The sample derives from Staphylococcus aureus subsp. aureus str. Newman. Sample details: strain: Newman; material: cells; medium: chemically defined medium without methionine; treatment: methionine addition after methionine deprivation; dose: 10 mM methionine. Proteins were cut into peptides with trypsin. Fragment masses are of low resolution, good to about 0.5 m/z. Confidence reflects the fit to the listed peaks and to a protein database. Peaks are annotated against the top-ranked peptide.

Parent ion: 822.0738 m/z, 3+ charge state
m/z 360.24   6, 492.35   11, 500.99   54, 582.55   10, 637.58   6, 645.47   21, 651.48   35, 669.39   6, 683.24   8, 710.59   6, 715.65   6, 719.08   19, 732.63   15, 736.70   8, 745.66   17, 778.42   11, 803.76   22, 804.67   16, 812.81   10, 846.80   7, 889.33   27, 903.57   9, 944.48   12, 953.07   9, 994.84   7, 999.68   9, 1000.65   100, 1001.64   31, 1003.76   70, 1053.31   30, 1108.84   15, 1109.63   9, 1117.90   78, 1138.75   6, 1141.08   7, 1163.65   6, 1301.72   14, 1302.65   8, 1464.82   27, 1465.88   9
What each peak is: y9 = 1000.65, y20^2 = 1117.90, y18^2 = 1003.76, y9^2 = 500.99, b12^2 = 651.48, y9 isotope = 1001.64, y19^2 = 1053.31, y16^2 = 889.33, b13 = 1464.82, y5 = 645.47, y20^3 = 745.66, y6 = 732.63, y20-H2O^2 = 1108.84, b12 = 1301.72, y10^2 = 582.55, y8 = 903.57, y17^2 = 953.07, b13 isotope = 1465.88, b12 isotope = 1302.65, y18^3 = 669.39, y10 = 1163.65, b3 = 360.24, y6-NH3 = 715.65, b11 = 1138.75
Proposed sequence: MVEVTQGAHANYYPGNSPLHLR(+10.01)
Confidence: probable
Next best: MVEVTQGAHANYYPGNPPLHLR (unlikely)
Modifications: a heavy SILAC label on R22
Elemental formula: C102[13C]6H164N28[15N]4O32S
Monoisotopic mass: 2463.1993 Da
Share of listed intensity explained: 78%
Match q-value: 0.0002
From protein: Coenzyme A disulfide reductase (cdr, A6QFI1)
Location: 350-371
Taxon: Staphylococcus aureus
Residues the ladder does not order: M1-V2, G7-N11, G15-N16, P18-R22